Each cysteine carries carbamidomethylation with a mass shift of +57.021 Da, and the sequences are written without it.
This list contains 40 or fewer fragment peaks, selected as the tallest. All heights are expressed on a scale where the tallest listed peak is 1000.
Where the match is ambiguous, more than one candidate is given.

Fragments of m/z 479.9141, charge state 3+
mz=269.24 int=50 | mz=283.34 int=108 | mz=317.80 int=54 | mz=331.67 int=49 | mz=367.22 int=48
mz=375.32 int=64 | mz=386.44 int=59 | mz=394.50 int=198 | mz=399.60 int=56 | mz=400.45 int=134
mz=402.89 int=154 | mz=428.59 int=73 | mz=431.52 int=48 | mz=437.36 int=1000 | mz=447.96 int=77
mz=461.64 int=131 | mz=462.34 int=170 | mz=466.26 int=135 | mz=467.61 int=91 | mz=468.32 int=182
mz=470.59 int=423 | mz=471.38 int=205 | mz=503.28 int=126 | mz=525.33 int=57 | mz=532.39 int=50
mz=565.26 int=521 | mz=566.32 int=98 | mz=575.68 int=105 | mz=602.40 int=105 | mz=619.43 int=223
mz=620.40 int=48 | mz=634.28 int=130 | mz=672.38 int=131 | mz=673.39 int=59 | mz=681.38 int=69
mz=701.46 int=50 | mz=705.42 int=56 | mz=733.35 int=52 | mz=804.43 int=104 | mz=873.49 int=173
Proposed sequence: HEQAVPAAMQSLR, probability 99%
PTMs: none
Calculated mass: 1436.7194 Da
Taxon: Magallana gigas
Observed mass: 1436.720 Da
Stretches of unproven order: H1-A4, L12-R13
Annotated peaks: b5++ (283.34), y5++ (317.80), b6++ (331.67), y3 (375.32), b8++ (402.89), y8++ (437.36), b4 (466.26), b9++ (468.32), y4 (503.28), b10++ (532.39), b5 (565.26), b5 isotope (566.32), b11++ (575.68), y5 (634.28), y6 (705.42), b7 (733.35), b8 (804.43), y8 (873.49)

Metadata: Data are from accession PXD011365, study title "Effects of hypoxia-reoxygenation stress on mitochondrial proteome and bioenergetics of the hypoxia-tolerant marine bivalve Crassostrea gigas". Sample origin: Magallana gigas. Sample conditions: material: gill mitochondria; extract: phosphoprotein-enriched mitochondrial proteins. Proteolysis: trypsin. MS2 resolution: low (0.5 m/z tolerance).